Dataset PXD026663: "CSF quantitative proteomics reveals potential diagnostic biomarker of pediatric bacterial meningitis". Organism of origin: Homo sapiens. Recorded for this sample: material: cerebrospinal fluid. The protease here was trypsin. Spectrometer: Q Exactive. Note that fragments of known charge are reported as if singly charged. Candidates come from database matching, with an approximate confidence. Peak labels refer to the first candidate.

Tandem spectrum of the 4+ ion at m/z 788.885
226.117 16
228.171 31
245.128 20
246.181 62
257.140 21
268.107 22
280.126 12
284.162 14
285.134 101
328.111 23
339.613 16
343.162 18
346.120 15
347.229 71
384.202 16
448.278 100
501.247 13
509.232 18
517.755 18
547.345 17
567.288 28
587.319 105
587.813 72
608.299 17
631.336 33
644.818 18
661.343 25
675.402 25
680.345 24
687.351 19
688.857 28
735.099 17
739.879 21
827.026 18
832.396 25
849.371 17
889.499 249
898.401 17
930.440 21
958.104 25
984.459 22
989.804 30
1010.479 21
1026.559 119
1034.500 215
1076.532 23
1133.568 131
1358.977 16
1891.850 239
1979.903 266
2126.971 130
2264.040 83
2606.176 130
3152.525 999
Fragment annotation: {"228.17": "y2-H2O", "245.13": "PF internal", "246.18": "y2", "257.14": "FH-CO internal", "285.13": "FH internal", "343.16": "VDQ internal", "347.23": "y3", "384.20": "FHV internal", "448.28": "y4", "517.76": "b8++", "547.35": "y5", "567.29": "b9++", "587.32": "y10++", "631.34": "b10++", "661.34": "b5", "675.40": "y6", "680.35": "b11-NH3++", "688.86": "b11++", "889.50": "y8", "989.80": "y24+++", "1010.48": "y17++", "1026.56": "y9", "1034.50": "b8", "1133.57": "b9", "1891.85": "y16", "1979.90": "b16", "2126.97": "b17", "2264.04": "b18", "2606.18": "b21", "3152.53": "precursor"}
ID: GKW[+3.9949]ERPFEVKDTEEEDFHVDQVTTVK
How sure: leaning
Alternative assignments: none
Observed mass: 3151.511 Da